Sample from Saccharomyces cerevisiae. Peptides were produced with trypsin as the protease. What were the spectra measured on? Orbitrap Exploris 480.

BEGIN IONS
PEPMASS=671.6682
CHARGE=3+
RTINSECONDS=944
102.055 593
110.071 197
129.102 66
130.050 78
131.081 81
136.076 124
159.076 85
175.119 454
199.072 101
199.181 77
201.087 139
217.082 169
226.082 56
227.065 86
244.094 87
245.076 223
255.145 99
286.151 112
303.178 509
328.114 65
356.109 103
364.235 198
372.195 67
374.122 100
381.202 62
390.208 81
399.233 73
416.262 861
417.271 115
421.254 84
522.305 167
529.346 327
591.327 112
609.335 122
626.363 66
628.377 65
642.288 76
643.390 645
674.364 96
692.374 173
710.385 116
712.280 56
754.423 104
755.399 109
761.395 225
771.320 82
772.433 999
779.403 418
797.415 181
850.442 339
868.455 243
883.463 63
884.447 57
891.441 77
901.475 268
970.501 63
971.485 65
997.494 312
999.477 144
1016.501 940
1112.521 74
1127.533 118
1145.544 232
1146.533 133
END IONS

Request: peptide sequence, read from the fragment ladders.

From precursor m/z 671.6682 and charge 3+, the neutral mass comes to 2011.983 Da.

Beginning at water plus a proton (19.018), read the y ions from the C-terminus:
y1 175.119: +156.101 = R
y2 303.178: +128.059 = Q
y3 416.262: +113.084 = L/I
y4 529.346: +113.084 = L/I
y5 643.390: +114.044 = N
y6 772.433: +129.043 = E
y7 901.475: +129.042 = E
y8 1016.501: +115.026 = D
y9 1145.544: +129.043 = E
Step from the final y ion to the whole peptide (MH+): 867.45 = residues left unassigned

b ladder (N-terminus first), start = proton (1.007):
b(n) 364.235: +363.228 = residues left unassigned
b(n) 421.254: +57.019 = G
b(n) 522.305: +101.051 = T
b(n) 609.335: +87.030 = S
b(n) 710.385: +101.050 = T
b(n) 797.415: +87.030 = S
b(n) 868.455: +71.040 = A
b(n) 997.494: +129.039 = E
b(n) 1112.521: +115.027 = D

These singly charged ions give only part of the sequence: <363.228>GTSTSAEDEENLLQR. Mass does not tell L from I, so L stands for either.

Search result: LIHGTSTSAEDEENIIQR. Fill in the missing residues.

The gap of 363.228 is LIH, calculated 363.227.
The peptide's calculated mass is 2011.981 Da.

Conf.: very strong, 99%
Ions assigned:
y1 +R	175.119
y2 +Q	303.178
y3 +I	416.262
y4 +I	529.346
y5 +N	643.390
y6 +E	772.433
y7 +E	901.475
y8 +D	1016.501
y9 +E	1145.544
b3 +LIH	364.235
b4 +G	421.254
b5 +T	522.305
b6 +S	609.335
b7 +T	710.385
b8 +S	797.415
b9 +A	868.455
b10 +E	997.494
b11 +D	1112.521
y2-NH3	286.151
y3-NH3	399.233
y5-NH3	626.363
y6-H2O	754.423
y6-NH3	755.399
y7-H2O	883.463
y7-NH3	884.447
y8-NH3	999.477
y9-H2O	1127.533
b6-H2O	591.327
b7-H2O	692.374
b8-H2O	779.403
b8-H2O++	390.208
b9-H2O	850.442
a2	199.181
int. GT-CO	131.081
int. GT	159.076
int. AE	201.087
int. ED-CO	217.082
int. EN-H2O	226.082
int. ED-H2O	227.065
int. EN	244.094
int. ED	245.076
int. EDE-H2O	356.109
int. EDE	374.122
imm E	102.055
imm H	110.071